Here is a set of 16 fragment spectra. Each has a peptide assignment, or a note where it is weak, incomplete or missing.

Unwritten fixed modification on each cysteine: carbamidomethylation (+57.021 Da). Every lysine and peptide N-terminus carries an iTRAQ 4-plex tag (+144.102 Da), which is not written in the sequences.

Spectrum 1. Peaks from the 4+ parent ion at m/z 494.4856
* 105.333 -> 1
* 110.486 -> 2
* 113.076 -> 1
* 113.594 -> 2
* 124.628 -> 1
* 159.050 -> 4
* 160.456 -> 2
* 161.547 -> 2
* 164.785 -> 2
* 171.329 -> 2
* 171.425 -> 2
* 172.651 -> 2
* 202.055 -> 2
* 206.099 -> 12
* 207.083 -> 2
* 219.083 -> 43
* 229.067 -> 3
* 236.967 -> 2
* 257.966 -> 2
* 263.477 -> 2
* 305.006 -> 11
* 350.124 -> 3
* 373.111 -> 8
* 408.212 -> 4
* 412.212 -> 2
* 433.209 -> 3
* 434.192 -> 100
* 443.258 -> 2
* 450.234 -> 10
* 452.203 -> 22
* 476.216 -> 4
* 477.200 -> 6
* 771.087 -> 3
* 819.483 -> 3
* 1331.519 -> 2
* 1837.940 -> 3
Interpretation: unknown

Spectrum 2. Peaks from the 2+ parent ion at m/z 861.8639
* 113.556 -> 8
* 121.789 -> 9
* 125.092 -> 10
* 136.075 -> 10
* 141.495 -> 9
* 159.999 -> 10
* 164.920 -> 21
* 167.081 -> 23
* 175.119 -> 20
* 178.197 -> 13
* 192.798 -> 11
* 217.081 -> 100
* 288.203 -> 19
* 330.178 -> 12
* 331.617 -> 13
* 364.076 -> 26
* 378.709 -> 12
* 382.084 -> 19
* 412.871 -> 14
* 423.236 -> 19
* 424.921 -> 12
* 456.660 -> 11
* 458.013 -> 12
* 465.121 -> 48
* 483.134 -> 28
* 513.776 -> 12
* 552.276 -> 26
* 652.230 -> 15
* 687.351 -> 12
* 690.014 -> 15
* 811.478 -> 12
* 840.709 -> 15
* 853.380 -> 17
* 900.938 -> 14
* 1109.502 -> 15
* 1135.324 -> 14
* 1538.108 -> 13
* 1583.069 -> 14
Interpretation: no peptide assigned

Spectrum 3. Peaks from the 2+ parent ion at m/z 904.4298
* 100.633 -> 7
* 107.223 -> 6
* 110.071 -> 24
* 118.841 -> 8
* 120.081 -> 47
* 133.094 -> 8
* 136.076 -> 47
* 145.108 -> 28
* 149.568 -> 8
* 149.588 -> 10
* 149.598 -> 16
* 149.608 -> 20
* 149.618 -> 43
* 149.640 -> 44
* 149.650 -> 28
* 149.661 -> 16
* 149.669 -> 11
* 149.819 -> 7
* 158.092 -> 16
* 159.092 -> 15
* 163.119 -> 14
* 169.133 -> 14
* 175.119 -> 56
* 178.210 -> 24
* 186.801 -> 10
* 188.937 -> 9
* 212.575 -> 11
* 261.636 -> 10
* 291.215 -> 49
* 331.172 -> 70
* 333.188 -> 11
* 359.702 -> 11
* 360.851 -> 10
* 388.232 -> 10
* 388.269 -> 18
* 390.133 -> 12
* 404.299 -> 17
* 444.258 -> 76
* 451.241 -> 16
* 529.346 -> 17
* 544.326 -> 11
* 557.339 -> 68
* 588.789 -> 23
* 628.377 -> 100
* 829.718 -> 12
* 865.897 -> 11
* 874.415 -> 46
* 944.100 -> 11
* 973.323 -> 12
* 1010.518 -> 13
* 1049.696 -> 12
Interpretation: no reliable match

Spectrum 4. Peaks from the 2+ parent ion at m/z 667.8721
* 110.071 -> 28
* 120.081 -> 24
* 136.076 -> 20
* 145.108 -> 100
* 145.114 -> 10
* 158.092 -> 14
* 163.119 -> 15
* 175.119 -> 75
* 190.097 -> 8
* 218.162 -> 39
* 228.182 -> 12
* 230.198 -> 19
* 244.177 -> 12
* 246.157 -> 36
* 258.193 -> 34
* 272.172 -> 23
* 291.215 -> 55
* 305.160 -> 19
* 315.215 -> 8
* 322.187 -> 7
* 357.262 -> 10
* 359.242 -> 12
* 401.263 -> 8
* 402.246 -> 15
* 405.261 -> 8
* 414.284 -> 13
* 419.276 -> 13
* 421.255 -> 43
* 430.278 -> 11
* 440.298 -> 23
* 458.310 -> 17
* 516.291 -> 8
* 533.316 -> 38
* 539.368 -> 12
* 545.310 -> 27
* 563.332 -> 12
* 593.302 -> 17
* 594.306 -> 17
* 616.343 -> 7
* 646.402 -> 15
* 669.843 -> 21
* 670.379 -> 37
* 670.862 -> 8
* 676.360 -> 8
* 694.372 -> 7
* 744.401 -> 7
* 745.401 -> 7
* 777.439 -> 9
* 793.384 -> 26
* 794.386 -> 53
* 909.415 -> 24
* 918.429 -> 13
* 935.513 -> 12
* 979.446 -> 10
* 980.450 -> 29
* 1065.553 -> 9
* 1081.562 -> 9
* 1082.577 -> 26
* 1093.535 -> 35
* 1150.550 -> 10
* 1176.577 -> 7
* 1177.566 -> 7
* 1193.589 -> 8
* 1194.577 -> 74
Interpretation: unidentified

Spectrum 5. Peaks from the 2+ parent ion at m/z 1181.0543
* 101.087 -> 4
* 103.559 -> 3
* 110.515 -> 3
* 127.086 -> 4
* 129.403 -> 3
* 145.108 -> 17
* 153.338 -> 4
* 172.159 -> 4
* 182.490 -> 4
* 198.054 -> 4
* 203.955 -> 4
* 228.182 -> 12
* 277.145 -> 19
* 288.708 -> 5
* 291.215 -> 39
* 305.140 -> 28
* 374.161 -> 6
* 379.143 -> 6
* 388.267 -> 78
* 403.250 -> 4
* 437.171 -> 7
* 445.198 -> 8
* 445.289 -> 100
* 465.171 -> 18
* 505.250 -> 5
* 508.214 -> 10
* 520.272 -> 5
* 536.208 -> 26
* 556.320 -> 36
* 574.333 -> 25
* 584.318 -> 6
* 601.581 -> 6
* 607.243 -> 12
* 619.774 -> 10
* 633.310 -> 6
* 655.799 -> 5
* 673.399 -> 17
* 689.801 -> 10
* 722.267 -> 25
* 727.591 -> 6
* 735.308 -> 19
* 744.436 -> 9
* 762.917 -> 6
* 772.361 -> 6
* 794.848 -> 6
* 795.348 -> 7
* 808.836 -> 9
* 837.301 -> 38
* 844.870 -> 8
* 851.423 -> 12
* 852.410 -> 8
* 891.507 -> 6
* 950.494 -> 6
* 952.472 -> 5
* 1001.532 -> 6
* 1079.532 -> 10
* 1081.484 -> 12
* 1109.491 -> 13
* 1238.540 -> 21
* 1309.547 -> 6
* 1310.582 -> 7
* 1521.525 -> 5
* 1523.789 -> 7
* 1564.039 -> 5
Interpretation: unknown

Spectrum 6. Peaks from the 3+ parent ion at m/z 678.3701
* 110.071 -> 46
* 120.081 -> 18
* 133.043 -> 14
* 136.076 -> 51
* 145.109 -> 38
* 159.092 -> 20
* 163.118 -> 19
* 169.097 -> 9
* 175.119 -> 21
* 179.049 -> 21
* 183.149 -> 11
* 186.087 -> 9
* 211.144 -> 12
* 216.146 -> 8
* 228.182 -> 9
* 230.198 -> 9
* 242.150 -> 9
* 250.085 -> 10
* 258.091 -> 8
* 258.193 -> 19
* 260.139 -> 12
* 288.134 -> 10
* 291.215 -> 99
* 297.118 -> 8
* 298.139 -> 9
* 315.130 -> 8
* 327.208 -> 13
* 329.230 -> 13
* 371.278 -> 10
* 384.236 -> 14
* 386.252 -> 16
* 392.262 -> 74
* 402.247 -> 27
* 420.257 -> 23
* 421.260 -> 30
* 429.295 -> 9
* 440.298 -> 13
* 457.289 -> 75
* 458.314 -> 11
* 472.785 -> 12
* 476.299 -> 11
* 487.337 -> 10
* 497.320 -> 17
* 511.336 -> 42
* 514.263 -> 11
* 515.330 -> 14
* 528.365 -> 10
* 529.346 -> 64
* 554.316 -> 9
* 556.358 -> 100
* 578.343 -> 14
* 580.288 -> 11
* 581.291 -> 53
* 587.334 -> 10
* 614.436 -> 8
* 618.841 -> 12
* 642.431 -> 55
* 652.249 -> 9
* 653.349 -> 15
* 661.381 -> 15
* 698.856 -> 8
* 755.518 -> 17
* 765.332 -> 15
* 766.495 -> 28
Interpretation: none found

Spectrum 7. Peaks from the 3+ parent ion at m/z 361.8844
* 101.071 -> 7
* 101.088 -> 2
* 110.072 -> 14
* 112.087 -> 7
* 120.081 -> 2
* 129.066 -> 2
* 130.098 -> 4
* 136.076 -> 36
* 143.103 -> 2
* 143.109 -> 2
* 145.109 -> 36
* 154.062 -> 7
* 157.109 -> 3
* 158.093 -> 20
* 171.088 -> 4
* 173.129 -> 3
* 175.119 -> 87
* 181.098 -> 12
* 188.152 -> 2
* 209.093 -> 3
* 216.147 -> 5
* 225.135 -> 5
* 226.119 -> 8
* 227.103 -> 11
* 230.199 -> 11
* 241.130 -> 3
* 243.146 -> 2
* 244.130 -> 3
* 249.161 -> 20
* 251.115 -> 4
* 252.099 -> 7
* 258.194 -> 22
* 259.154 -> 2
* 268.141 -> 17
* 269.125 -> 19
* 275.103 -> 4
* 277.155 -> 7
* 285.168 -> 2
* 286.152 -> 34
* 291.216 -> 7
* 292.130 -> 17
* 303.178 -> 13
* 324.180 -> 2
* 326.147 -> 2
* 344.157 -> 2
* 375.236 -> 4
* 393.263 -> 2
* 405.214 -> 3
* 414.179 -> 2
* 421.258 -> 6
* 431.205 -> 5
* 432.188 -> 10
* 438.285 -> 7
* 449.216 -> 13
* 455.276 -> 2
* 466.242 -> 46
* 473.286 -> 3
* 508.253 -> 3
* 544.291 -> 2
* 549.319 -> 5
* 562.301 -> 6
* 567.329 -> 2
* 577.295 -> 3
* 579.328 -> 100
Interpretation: unassigned

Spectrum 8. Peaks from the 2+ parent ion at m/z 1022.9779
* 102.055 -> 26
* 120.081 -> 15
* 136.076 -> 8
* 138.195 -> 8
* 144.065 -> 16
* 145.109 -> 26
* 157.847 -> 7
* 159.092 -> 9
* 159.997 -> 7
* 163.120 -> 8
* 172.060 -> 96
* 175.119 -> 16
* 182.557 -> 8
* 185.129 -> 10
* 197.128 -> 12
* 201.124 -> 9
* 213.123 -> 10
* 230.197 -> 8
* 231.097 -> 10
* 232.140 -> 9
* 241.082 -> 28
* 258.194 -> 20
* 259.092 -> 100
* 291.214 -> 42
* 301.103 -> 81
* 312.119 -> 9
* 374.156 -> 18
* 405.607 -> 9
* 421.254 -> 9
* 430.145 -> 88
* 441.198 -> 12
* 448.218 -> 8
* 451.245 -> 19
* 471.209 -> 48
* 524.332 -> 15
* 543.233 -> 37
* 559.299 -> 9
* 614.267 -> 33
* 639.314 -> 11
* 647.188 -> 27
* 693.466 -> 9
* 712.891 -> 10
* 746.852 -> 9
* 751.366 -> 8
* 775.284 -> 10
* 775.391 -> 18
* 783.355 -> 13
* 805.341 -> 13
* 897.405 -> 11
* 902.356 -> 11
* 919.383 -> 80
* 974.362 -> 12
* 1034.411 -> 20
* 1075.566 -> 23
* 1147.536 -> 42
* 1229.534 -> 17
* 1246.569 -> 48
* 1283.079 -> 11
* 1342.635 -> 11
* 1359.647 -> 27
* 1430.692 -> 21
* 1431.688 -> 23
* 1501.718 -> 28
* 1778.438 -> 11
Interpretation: not identified

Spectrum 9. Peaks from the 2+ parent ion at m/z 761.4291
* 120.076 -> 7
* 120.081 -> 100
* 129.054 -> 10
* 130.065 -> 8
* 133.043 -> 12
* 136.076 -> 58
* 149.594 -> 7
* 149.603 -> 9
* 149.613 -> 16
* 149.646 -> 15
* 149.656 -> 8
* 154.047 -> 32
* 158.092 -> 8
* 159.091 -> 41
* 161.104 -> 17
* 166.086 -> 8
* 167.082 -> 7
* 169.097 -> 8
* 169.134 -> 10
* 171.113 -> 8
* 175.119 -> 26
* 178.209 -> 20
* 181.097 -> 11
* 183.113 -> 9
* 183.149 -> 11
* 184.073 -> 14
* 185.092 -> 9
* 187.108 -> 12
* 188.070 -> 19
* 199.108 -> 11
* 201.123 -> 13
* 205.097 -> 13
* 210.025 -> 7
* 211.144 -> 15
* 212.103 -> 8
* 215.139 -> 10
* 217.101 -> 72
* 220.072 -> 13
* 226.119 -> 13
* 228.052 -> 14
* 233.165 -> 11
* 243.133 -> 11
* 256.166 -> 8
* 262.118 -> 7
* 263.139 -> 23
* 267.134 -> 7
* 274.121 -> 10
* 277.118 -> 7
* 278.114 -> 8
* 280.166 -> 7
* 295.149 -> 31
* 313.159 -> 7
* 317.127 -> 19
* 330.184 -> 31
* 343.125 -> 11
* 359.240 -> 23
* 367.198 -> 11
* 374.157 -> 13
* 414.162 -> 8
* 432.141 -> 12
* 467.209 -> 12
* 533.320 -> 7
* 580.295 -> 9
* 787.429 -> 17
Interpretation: no confident match

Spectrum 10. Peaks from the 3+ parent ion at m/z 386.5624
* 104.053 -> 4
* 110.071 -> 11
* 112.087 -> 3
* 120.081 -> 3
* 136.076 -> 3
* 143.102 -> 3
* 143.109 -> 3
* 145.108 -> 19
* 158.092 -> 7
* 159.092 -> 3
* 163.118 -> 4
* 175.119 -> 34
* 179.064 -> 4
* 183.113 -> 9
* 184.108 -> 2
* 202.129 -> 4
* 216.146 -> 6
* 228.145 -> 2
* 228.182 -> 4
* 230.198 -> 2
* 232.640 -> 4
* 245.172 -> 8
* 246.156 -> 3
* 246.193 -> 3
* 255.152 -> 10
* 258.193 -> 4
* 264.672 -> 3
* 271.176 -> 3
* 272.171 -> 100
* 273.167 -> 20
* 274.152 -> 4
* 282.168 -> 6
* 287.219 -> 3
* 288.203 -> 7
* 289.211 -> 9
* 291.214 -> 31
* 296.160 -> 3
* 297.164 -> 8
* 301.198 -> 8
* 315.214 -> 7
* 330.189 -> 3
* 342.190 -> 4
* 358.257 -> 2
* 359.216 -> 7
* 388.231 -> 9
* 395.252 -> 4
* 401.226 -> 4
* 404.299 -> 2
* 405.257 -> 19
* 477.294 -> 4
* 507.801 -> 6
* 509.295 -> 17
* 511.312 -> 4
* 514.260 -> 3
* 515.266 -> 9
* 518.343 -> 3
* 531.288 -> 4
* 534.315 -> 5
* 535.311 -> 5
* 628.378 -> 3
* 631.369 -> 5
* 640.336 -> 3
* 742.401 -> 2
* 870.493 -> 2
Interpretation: HLNMINK
Match confidence: 0.85
Annotation: 291.214 y1 +K; 405.257 y2 +N; 518.343 y3 +I; 282.168 b1 +H; 395.252 b2 +L; 509.295 b3 +N; 255.152 b3++; 640.336 b4 +M; 388.231 y2-NH3; 631.369 y4-H2O; 104.053 M immonium; 110.071 H immonium; 145.108 intact tag

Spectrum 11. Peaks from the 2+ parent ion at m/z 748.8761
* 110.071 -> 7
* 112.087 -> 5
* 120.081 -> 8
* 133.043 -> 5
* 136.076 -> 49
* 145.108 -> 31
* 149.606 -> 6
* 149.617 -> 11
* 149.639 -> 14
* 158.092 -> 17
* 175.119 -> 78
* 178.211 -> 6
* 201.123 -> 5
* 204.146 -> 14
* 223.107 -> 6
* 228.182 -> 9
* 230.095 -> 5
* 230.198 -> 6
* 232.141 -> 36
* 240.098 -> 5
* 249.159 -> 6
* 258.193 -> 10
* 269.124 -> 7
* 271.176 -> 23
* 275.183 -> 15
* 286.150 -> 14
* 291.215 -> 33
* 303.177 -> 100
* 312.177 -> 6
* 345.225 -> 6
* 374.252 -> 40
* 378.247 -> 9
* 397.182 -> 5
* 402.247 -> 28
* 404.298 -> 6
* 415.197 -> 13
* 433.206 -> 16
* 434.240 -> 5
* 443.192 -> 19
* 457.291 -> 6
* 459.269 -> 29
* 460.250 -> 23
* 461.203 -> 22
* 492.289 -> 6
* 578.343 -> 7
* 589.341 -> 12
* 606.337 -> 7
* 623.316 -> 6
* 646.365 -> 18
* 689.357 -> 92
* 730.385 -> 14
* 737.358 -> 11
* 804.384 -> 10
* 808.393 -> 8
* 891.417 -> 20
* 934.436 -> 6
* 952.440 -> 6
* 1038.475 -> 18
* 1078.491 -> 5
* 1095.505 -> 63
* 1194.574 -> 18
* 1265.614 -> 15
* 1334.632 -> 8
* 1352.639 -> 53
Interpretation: SAFTDTAEQNIR
Match confidence: 0.50
Annotation: 175.119 y1 +R; 402.247 y3 +NI; 730.385 y6 +AEQ; 1194.574 y10; 1265.614 y11 +A; 232.141 b1 +S; 303.177 b2 +A; 1095.505 b9; 158.092 y1-NH3; 271.176 y2-NH3; 1078.491 b9-NH3; 204.146 a1; 275.183 a2; 443.192 internal AEQN; 112.087 R-NH3 immonium; 120.081 F immonium; 145.108 intact tag

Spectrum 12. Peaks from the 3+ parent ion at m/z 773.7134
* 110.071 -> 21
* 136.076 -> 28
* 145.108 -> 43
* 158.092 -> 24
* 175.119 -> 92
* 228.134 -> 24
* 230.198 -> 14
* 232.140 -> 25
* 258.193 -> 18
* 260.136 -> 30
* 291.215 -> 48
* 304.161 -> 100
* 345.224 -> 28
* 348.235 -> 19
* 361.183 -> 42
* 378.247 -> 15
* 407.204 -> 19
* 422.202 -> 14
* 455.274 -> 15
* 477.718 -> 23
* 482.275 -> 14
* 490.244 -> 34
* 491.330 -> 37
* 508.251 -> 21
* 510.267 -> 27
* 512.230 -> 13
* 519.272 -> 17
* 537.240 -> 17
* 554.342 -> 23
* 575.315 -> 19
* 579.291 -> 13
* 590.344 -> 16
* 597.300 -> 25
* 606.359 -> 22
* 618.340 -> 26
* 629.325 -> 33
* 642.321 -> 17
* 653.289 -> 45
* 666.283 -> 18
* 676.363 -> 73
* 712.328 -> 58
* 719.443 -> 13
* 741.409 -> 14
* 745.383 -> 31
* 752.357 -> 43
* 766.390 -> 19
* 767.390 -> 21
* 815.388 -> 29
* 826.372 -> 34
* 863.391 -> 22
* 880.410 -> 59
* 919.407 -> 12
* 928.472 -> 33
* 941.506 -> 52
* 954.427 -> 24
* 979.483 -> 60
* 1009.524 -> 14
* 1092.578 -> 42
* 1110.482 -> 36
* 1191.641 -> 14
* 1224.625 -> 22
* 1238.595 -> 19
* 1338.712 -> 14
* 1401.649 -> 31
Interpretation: none found

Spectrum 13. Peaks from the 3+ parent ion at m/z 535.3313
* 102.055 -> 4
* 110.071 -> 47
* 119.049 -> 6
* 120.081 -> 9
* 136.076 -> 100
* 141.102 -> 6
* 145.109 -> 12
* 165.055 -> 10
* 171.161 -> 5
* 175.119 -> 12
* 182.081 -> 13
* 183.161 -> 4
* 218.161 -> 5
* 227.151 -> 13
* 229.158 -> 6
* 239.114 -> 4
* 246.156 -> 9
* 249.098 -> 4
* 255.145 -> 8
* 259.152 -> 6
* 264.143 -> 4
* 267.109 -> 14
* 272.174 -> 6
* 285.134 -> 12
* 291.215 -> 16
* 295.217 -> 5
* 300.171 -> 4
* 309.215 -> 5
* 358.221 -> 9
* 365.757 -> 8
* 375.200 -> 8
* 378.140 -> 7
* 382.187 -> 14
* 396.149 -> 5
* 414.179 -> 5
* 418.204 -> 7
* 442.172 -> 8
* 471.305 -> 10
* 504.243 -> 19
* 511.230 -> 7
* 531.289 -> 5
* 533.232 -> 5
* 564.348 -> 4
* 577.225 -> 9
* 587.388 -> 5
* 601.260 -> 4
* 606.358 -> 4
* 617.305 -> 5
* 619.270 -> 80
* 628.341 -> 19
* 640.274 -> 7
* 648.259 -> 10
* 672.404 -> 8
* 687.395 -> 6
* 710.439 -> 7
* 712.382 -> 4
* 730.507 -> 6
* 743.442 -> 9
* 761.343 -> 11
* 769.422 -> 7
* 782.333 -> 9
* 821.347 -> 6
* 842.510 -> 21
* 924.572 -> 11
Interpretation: unassigned

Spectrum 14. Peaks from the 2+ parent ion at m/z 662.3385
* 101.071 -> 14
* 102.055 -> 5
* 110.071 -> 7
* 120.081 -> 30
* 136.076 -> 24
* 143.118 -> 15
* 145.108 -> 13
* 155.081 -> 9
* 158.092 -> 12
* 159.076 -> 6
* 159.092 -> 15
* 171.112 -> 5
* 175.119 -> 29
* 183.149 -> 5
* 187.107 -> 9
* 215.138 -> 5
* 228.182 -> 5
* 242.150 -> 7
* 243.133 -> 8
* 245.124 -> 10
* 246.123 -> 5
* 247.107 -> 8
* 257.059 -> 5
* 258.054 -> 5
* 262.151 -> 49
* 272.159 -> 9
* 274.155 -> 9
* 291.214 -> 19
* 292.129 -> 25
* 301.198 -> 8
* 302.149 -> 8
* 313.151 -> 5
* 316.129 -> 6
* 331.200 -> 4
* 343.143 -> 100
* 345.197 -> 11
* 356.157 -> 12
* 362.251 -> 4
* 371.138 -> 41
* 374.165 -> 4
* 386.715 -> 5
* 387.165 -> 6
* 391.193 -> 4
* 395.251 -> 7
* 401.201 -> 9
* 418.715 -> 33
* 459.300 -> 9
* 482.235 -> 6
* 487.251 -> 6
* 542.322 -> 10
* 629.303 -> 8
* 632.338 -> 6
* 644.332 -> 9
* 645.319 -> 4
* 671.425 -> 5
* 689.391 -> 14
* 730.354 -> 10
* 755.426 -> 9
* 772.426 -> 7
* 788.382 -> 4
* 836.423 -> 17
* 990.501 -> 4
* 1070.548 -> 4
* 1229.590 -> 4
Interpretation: no reliable match

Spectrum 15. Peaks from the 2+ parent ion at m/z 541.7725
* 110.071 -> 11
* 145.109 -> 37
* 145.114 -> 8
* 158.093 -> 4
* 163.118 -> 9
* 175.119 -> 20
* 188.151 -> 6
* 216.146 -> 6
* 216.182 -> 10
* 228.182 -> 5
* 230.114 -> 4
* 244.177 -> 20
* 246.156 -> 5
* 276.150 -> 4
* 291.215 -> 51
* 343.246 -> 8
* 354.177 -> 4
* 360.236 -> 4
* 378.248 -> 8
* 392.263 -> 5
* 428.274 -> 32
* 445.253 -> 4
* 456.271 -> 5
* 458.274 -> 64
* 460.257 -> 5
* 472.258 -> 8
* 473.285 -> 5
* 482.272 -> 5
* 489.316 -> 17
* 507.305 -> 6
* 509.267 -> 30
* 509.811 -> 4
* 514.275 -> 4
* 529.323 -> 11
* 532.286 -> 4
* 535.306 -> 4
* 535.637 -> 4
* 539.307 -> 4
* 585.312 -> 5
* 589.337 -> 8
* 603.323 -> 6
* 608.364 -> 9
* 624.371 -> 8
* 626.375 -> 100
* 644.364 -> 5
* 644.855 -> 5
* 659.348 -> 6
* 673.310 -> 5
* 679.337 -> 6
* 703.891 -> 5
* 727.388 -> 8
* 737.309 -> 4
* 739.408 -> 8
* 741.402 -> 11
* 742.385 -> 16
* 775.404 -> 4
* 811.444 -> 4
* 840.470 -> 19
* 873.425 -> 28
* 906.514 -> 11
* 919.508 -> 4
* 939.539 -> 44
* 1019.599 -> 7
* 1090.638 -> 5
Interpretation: none found

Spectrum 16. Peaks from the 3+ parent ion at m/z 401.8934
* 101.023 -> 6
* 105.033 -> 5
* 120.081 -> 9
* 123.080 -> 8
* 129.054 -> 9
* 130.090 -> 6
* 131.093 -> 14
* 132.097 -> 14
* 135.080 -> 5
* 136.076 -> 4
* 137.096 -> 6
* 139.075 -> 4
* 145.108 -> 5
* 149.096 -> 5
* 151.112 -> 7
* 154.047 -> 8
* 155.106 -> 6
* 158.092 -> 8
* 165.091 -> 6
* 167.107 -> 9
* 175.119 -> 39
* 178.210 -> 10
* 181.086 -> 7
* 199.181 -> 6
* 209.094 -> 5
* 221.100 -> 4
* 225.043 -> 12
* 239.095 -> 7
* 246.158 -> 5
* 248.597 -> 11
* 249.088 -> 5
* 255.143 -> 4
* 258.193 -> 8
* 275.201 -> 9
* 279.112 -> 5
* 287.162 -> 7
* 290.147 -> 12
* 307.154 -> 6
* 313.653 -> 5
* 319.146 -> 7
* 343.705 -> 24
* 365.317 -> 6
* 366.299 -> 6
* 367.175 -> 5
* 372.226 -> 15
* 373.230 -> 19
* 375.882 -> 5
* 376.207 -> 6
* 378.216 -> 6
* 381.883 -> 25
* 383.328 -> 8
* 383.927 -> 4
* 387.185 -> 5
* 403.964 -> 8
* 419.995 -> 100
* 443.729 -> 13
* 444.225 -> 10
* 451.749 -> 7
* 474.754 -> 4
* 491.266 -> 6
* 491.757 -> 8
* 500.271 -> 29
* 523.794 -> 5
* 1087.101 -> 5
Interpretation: no peptide assigned

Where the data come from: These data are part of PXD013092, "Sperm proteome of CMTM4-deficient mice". Species of origin: Mus musculus. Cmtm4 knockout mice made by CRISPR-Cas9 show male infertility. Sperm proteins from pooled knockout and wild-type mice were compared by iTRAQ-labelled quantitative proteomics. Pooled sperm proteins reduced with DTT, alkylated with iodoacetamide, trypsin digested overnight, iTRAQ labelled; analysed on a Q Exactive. Conditions of this sample: material: sperm; itraq mix: Cmtm4 knockout and wild type. For digestion, trypsin was used. Instrument for these spectra: Q Exactive.